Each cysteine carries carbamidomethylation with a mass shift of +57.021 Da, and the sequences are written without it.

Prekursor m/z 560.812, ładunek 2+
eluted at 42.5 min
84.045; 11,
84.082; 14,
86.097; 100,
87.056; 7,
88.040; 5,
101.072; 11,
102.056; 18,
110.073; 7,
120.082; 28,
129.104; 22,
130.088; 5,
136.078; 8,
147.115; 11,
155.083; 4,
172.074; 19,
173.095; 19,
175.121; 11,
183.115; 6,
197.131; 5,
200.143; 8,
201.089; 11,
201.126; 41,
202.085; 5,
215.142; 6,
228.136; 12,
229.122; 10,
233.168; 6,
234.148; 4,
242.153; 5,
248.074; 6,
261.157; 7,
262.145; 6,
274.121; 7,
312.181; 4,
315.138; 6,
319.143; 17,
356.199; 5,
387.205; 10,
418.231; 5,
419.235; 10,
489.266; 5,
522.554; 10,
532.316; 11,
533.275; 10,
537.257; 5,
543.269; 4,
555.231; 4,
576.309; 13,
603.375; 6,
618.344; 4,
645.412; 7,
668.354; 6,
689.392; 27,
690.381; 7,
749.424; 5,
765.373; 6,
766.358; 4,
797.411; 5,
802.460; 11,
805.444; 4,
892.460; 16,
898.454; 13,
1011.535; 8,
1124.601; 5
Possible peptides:
1. GNFILSAGVDK	99%
Modifications: none | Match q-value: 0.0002 | Source protein: F-box-like/WD repeat-containing protein TBL1XR1 (TBL1XR1, Q9BZK7) | Neutral mass: 1119.609 Da | Order not shown by the fragments: G1-N2, G8-V9
Fragment assignments:
84.045; 11 n/a,
84.082; 14 Imm-K-NH3,
86.097; 100 Imm-L/I,
87.056; 7 Imm-N,
88.040; 5 Imm-D,
101.072; 11 n/a,
102.056; 18 n/a,
110.073; 7 n/a,
120.082; 28 Imm-F,
129.104; 22 y1-H2O,
130.088; 5 y1-NH3,
136.078; 8 n/a,
147.115; 11 y1,
155.083; 4 n/a,
172.074; 19 b2,
173.095; 19 n/a,
175.121; 11 n/a,
183.115; 6 n/a,
197.131; 5 n/a,
200.143; 8 n/a,
201.089; 11 n/a,
201.126; 41 n/a,
202.085; 5 n/a,
215.142; 6 n/a,
228.136; 12 int AGV,
229.122; 10 n/a,
233.168; 6 n/a,
234.148; 4 n/a,
242.153; 5 n/a,
248.074; 6 n/a,
261.157; 7 n/a,
262.145; 6 y2,
274.121; 7 n/a,
312.181; 4 n/a,
315.138; 6 n/a,
319.143; 17 b3,
356.199; 5 n/a,
387.205; 10 n/a,
418.231; 5 y4,
419.235; 10 n/a,
489.266; 5 y5,
522.554; 10 n/a,
532.316; 11 n/a,
533.275; 10 n/a,
537.257; 5 n/a,
543.269; 4 n/a,
555.231; 4 n/a,
576.309; 13 y6,
603.375; 6 n/a,
618.344; 4 n/a,
645.412; 7 n/a,
668.354; 6 n/a,
689.392; 27 y7,
690.381; 7 n/a,
749.424; 5 n/a,
765.373; 6 n/a,
766.358; 4 n/a,
797.411; 5 n/a,
802.460; 11 y8,
805.444; 4 n/a,
892.460; 16 n/a,
898.454; 13 n/a,
1011.535; 8 n/a,
1124.601; 5 n/a

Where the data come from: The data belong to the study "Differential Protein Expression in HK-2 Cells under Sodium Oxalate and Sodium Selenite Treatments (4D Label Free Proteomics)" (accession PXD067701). The sample was sourced from Homo sapiens. Conditions of this sample: strain: HK-2; material: cells; treatment: sodium oxalate. Protein cleavage by trypsin. Setup: Q Exactive, HCD.